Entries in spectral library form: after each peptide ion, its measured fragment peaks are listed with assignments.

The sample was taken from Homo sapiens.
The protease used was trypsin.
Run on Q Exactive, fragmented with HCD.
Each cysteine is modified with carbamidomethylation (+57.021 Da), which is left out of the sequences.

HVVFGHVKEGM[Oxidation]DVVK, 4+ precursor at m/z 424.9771
110.071	0.784 [Imm-H]
120.081	0.193 [Imm-F]
129.102	0.630 [y(1)-H2O]
130.086	0.536 [y(1)-NH3]
136.076	0.105
147.113	1.000 [y(1)]
147.120	0.020
164.118	0.039
171.149	0.084 [internal-VV-CO]
175.119	0.069
187.107	0.043
189.123	0.060
195.087	0.047 [internal-GH]
197.103	0.050
199.144	0.033 [internal-VV]
207.113	0.079
209.140	0.311 [a(2)]
226.118	0.041
233.091	0.035
235.108	0.077
236.111	0.088
237.134	0.284 [b(2)]
244.129	0.056
246.181	0.102 [y(2)]
251.102	0.097
262.139	0.523
279.097	0.126
303.872	0.042
318.193	0.093 [b(3)-H2O]
325.182	0.096
336.202	0.134 [b(3)]
339.179	0.129 [b(6)++]
342.155	0.034 [internal-FGH]
345.250	0.019 [y(3)]
346.175	0.033
375.235	0.045
382.881	0.030
391.876	0.051
392.211	0.059
407.191	0.068
408.976	0.049 [p-CH4SO++++]
409.228	0.071 [p-CH4SO++++ isotope]
430.218	0.100
441.224	0.052 [internal-VFGH]
451.550	0.100 [b(12)+++]
454.245	0.020
460.276	0.062 [y(4)]
475.243	0.102
497.269	0.033
512.297	0.019 [a(5)]
540.291	0.146 [b(5)]
600.335	0.034 [y(6)-CH4SO]
607.811	0.020 [y(11)++]
635.386	0.069
644.825	0.080
649.349	0.041
676.822	0.060 [b(12)++]
677.341	0.038
681.848	0.032
793.374	0.047 [y(7)]
857.472	0.035 [y(8)-CH4SO]
1052.512	0.020
1116.510	0.046
1215.578	0.031
Confidence: 99%

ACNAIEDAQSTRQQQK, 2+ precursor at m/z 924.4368
102.713	0.035
129.102	0.340 [y(1)-H2O]
147.112	0.052 [y(1)]
186.087	0.030 [internal-NA]
200.139	0.131
232.075	0.199 [b(2)]
257.160	0.028 [y(2)-H2O]
258.144	0.046 [y(2)-NH3]
275.170	0.052 [y(2)]
283.103	0.052
295.212	0.055
299.170	0.056 [internal-NAI]
303.868	0.048
303.890	0.051
313.223	0.064
346.117	0.238 [b(3)]
374.113	0.027
384.186	0.062
389.159	0.080 [a(4)]
417.154	0.535 [b(4)]
485.216	0.063
502.242	0.069 [a(5)]
530.236	0.093 [b(5)]
629.841	0.048
656.851	0.062
659.345	0.056
659.816	0.054 [y(11)++]
665.358	1.000
665.422	0.029
687.387	0.050 [y(5)]
751.880	0.058 [y(13)++]
774.306	0.031 [b(7)]
788.365	0.029
800.390	0.053 [y(14)-NH3++]
808.899	0.137 [y(14)++]
874.961	0.085
875.467	0.296 [y(7)]
888.914	0.053 [y(15)++]
889.434	0.247
915.426	0.062 [p-H2O++]
915.921	0.193 [p-NH3++]
928.427	0.084
929.435	0.093
991.938	0.052
1000.465	0.054
1003.525	0.154 [y(8)]
1017.493	0.187
1035.545	0.059
1061.506	0.031
1074.562	0.351 [y(9)]
1130.579	0.264
1151.519	0.028
1152.032	0.058
1172.546	0.062
1183.526	0.176
1189.588	0.290 [y(10)]
1300.626	0.066 [y(11)-H2O]
1301.614	0.110 [y(11)-NH3]
1318.632	0.658 [y(11)]
1329.713	0.164
1431.717	0.208 [y(12)]
1502.757	0.029 [y(13)]
1573.693	0.075 [b(14)]
1616.789	0.050 [y(14)]
Confidence: 99%

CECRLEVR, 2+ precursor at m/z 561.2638
110.071	0.086
112.087	0.118 [Imm-R-NH3]
113.071	0.044
116.071	0.045
120.081	0.080
129.102	0.518
130.086	0.122
133.043	0.097 [a(1)]
136.076	0.166
140.320	0.201
140.327	0.158
147.113	0.197
158.092	0.233 [y(1)-NH3]
159.076	0.056
173.128	0.337
175.119	1.000 [y(1)]
183.113	0.038
187.071	0.148
201.123	0.250
202.118	0.044
238.119	0.042
245.124	0.533
257.160	0.038 [y(2)-NH3]
262.086	0.060 [a(2)]
262.151	0.094
274.187	0.452 [y(2)]
283.140	0.041
292.166	0.077
300.155	0.215
340.198	0.070
358.208	0.390
369.176	0.050
375.234	0.908
387.188	0.146
403.231	0.049 [y(3)]
416.726	0.217 [y(6)++]
447.730	0.044
461.238	0.070
478.262	0.057
515.758	0.078
516.312	0.066 [y(4)]
519.276	0.051
525.277	0.045
526.261	0.220
527.246	0.043
543.288	0.457
543.747	0.043
544.273	0.414
552.261	0.054 [p-H2O++]
552.755	0.214
553.250	0.054
606.211	0.043 [b(4)]
629.361	0.390
655.388	0.038 [y(5)-NH3]
716.366	0.052
757.456	0.074
761.375	0.047
815.416	0.122 [y(6)-NH3]
820.342	0.098 [a(6)]
848.337	0.495 [b(6)]
859.346	0.037
920.519	0.129
947.404	0.092 [b(7)]
965.420	0.038
Confidence: 99%

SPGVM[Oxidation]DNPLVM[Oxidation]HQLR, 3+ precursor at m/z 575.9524
110.071	0.215 [Imm-H]
129.102	0.378
136.076	0.346
141.102	0.113
143.118	0.092
155.081	0.126 [internal-PG]
157.097	0.843 [a(2)]
169.097	0.148
175.119	0.296 [y(1)]
180.102	0.089
183.149	0.302 [internal-PL-CO]
185.092	0.376 [b(2)]
186.124	0.427
211.144	0.167 [internal-PL]
214.119	0.167 [a(3)]
224.103	0.117 [b(3)-H2O]
229.118	0.087
242.113	0.522 [b(3)]
263.070	0.160 [internal-M[Oxidation]D]
277.164	0.160 [y(4)++]
288.203	0.156 [y(2)]
313.187	0.272 [a(4)]
318.682	0.099
336.635	0.106
341.181	0.148 [b(4)]
359.147	0.144
377.112	0.174 [internal-M[Oxidation]DN]
400.214	0.114 [y(6)++]
401.186	0.102 [internal-PGVM[Oxidation]]
407.674	0.118
416.261	0.331 [y(3)]
462.299	0.296
473.286	0.201 [y(8)-CH4SO++]
505.283	0.525 [y(8)++]
525.608	0.316
546.940	0.422 [y(14)+++]
553.320	0.838 [y(4)]
554.618	0.089 [p-CH4SO+++]
562.305	0.166 [y(9)++]
600.370	0.143
629.338	0.087
630.254	0.517 [internal-PGVM[Oxidation]DN]
636.357	0.924 [y(5)-CH4SO]
661.338	0.249 [y(11)-CH4SO++]
683.343	0.086
693.336	0.158 [y(11)++]
693.837	0.162 [y(11)++ isotope]
699.271	0.148 [b(7)-H2O]
700.261	0.119 [b(7)-NH3]
700.355	0.809 [y(5)]
707.381	0.092
713.456	0.096
717.286	1.000 [b(7)]
735.425	0.940 [y(6)-CH4SO]
739.381	0.224 [y(13)-CH4SO++]
771.380	0.141 [y(13)++]
780.397	0.282
799.422	0.846 [y(6)]
822.426	0.086
912.505	0.148 [y(7)]
923.588	0.116
927.425	0.113 [b(9)]
945.563	0.383 [y(8)-CH4SO]
1009.561	0.480 [y(8)]
Confidence: 98%